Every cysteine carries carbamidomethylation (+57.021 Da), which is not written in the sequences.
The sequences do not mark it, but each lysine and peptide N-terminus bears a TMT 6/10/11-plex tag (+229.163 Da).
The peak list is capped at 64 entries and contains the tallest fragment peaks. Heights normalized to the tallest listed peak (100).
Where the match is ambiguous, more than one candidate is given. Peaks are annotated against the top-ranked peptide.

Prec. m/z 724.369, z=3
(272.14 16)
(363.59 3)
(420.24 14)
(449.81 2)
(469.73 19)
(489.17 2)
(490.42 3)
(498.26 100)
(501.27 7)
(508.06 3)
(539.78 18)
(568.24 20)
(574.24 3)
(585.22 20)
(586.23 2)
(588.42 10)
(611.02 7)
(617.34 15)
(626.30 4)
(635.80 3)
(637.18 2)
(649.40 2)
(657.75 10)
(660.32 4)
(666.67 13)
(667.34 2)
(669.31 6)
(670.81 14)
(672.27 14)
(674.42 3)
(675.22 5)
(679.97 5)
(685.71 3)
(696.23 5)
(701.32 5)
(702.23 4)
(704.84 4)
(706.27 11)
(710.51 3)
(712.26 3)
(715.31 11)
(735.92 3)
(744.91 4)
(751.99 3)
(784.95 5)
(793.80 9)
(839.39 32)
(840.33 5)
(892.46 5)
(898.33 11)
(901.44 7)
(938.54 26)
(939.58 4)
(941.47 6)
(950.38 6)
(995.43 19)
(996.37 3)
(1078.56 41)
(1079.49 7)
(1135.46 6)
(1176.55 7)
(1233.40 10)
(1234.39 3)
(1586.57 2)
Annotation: 272.14 is y_2 +PR, 585.22 is y_5 +PSE, 672.27 is y_6 +S, 898.33 is y_8 +PE, 449.81 is y_8^2, 995.43 is y_9 +P, 1233.40 is y_11 +GT(ph), 617.34 is y_11^2, 666.67 is y_12^2 +V, 751.99 is y_14^2 +GL, 892.46 is y_17^2 +LPA, 501.27 is b_3 +ASL, 669.31 is b_5 +PA, 839.39 is b_7 +GL, 420.24 is b_7^2, 938.54 is b_8 +V, 469.73 is b_8^2, 1176.55 is b_10 +GT(ph), 685.71 is b_12^2 +PP, 793.80 is b_14^2 +ES, 1135.46 is y_11-H3PO4, 657.75 is y_12-H2O^2, 674.42 is y_13-H3PO4^2, 1078.56 is b_10-H3PO4, 588.42 is b_11-H3PO4^2, 701.32 is b_13-H3PO4^2, 744.91 is b_14-H3PO4^2, 784.95 is b_14-H2O^2, 901.44 is b_17-H3PO4^2, 941.47 is b_17-H2O^2, 498.26 is y_9^2 or b_9^2, 539.78 is b_10-H3PO4^2 or y_10-H3PO4^2, 568.24 is y_5-NH3 or y_11-H3PO4^2, 586.23 is y_5 isotope, 840.33 is b_7 isotope, 939.58 is b_8 isotope, 996.37 is y_9 isotope, 1079.49 is b_10-H3PO4 isotope, 1234.39 is y_11 isotope
Candidate: ASLPAGLVGT(ph)PPESPSEPR
Estimated confidence: 99%
Other candidates: n/a
Modifications: phosphorylation on T10
Bonds covered: 11 of 18
Taxon: Homo sapiens
Measured neutral mass: 2170.085 Da
Residues whose order the peaks leave open: A1-S2, P4-A5, G6-L7, G9-T10, P15-E17, P18-R19

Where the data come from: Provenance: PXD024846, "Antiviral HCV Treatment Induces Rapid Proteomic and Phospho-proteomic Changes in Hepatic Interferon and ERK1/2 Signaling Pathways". The biological source of the sample is Homo sapiens. Lysates reduced, alkylated, methanol/chloroform precipitated, LysC/trypsin digested, TMT10plex labelled, pooled; Fe-NTA phosphopeptide enrichment; nanoLC C18 Orbitrap, SPS-MS3 (HCD) and a second HCD-MS2 ion-trap analysis. Recorded for this sample: material: liver biopsy; clinical group: chronic hepatitis C virus infection; treatment: before and after direct-acting antiviral therapy mixed in TMT plex. Acquisition was done on Orbitrap Fusion. Fragment tolerance: 0.5 m/z.